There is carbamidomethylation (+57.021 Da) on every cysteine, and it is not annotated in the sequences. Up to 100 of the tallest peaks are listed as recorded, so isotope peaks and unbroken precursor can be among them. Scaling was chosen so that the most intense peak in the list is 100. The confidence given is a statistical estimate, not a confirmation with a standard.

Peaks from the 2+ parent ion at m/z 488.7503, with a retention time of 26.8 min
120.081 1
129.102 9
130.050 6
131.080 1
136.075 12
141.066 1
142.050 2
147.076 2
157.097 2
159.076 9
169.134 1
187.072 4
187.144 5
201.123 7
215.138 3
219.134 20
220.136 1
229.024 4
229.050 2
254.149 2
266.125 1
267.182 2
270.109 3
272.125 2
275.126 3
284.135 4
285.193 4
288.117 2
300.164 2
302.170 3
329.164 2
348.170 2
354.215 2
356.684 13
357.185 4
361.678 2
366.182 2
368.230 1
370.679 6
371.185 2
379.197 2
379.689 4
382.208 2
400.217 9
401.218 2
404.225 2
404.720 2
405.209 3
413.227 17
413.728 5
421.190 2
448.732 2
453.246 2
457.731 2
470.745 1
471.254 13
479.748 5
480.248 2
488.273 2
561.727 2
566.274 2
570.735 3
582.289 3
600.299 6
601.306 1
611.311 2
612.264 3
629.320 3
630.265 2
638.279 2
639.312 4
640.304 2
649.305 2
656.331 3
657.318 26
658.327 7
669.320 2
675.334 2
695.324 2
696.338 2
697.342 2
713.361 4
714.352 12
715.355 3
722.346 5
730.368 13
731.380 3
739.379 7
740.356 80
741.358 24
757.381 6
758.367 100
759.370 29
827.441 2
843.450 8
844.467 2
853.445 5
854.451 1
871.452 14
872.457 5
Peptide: KGVDAQ[Deamidated]GTLS
Probability: 0.99
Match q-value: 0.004
Source protein: Myelin basic protein (MBP, P02686)
Location: 276-285
Species: Homo sapiens
Precursor neutral mass: 975.486 Da
Order taken from the database: K1-V3
Fragment assignments: 219.134 [y2], 285.193 [b3], 400.217 [b4], 471.254 [b5], 600.299 [b6], 657.318 [b7], 329.164 [b7²⁺], 758.367 [b8], 379.689 [b8²⁺], 871.452 [b9], 201.123 [y2-H2O], 302.170 [y3-H2O], 267.182 [b3-H2O], 382.208 [b4-H2O], 453.246 [b5-H2O], 582.289 [b6-H2O], 639.312 [b7-H2O], 740.356 [b8-H2O], 370.679 [b8-H2O²⁺], 853.445 [b9-H2O], 629.320 [a7], 730.368 [a8], 479.748 [p-H2O²⁺], 129.102 [internal GV-CO], 131.080 [internal GT-CO], 141.066 [internal GT-H2O], 157.097 [internal GV], 159.076 [internal GT], 187.072 [internal DA], 187.144 [internal TL-CO], 215.138 [internal TL], 270.109 [internal Q[Deamidated]GT-H2O], 272.125 [internal GVD], 288.117 [internal Q[Deamidated]GT], 220.136 [y2+i], 401.218 [b4+i], 480.248 [p-H2O²⁺+i], 601.306 [b6+i], 658.327 [b7+i], 741.358 [b8-H2O+i], 759.370 [b8+i], 854.451 [b9-H2O+i], 872.457 [b9+i]

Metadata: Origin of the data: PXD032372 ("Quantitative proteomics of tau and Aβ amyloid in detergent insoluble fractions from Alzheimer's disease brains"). Biological source: Homo sapiens. Conditions of this sample: material: frontal cortex; clinical group: Alzheimer's disease. Proteins were proteolysed with Lys-N. MS/MS on Orbitrap Eclipse, fragmentation by HCD.